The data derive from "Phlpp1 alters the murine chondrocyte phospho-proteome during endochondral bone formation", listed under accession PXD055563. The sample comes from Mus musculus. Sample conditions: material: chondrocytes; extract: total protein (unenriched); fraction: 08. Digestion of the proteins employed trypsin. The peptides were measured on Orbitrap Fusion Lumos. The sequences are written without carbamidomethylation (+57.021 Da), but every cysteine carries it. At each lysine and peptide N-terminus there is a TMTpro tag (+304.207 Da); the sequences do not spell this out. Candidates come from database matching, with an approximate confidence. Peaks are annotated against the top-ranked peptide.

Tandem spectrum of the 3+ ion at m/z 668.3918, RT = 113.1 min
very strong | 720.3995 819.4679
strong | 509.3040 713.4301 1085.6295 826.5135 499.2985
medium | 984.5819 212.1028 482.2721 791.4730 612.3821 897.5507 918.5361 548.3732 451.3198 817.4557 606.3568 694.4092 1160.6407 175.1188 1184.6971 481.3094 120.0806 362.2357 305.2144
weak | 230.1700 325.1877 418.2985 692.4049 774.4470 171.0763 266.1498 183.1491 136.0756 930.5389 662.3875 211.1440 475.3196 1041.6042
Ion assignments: Imm-F at 120.0806, y1 at 175.1188, internal LP-28 at 183.1491, internal LP at 211.1440, internal PN at 212.1028, intact tag at 305.2144, internal LPN at 325.1877, b1 at 362.2357, a2 at 481.3094, y4-17 at 482.2721, y4 at 499.2985, b2 at 509.3040, b3 at 606.3568, y5 at 612.3821, precursor-18^3 at 662.3875, a4 at 692.4049, y6 at 713.4301, b4 at 720.3995, a5 at 791.4730, b5 at 819.4679, y7 at 826.5135, y8 at 897.5507, b6 at 918.5361, y9 at 984.5819, y10 at 1085.6295, y11 at 1184.6971
Rank 1: GFPNVVTSAITLPNIR (99%)
Mods: only the fixed ones
Chemical formula: C85[13C]7H152N22[15N]2O25
Calculated monoisotopic mass: 2002.1536 Da
Error: -0.0 ppm
Matched intensity: 87%
Order not shown by the fragments: P13-I15